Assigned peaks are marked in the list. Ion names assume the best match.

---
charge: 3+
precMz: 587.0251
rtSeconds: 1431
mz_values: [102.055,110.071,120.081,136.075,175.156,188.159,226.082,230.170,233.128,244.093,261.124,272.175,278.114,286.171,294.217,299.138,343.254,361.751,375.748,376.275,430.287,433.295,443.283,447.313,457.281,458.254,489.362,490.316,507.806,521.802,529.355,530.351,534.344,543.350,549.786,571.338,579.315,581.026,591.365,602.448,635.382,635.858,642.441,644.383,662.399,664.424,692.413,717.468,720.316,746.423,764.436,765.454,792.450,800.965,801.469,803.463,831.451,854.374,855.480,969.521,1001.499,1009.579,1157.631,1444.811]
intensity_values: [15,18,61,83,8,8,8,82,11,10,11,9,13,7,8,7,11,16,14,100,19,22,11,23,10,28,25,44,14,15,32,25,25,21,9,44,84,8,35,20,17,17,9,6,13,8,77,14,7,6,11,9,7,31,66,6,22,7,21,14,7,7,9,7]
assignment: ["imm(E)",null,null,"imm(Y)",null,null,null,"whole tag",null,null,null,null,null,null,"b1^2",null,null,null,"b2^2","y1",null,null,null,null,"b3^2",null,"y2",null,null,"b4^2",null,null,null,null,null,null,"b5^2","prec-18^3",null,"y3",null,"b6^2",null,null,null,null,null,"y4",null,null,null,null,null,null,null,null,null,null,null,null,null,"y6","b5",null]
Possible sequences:
  (tmt)-K(tmt)YYEDLLK(tmt), probability 0.99
Formula: C75[13C]12H138N13[15N]3O21 | Intensity explained: 36% | Bonds covered: 7 of 7 | Protein's organism: Gallus gallus | Precursor neutral mass: 1758.053 Da
Another precursor seems to contribute: (tmt)-ISVYYNEATGGK(tmt)/3 at m/z 587.33, with b2 430.287, y2 433.295, y3 490.316, b3 529.355, y4 591.365, y5 662.399, b5 855.480, b6 969.521

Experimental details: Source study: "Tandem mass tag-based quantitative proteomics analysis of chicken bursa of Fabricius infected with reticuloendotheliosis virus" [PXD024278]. Sample species: Gallus gallus. The study examines how reticuloendotheliosis virus infection changes the proteome of the chicken bursa of Fabricius over time. Uninfected control chickens were compared with chickens 7, 14, 21 and 28 days after intraperitoneal infection, three chickens per group, using TMT labelling with all groups pooled in each multiplexed set. Bursa ground in liquid nitrogen, TCA/acetone precipitation, SDS lysis, trypsin digestion, TMT labelling and pooling, high-pH reversed-phase fractionation into 6 fractions; nanoLC (EASY-nLC 1000) Q Exactive Plus DDA. Conditions of this sample: strain: specific-pathogen-free chicken; material: bursa of Fabricius; fraction: 5. The sample was digested using trypsin. Instrument used: Q Exactive Plus. Fragmentation used: HCD.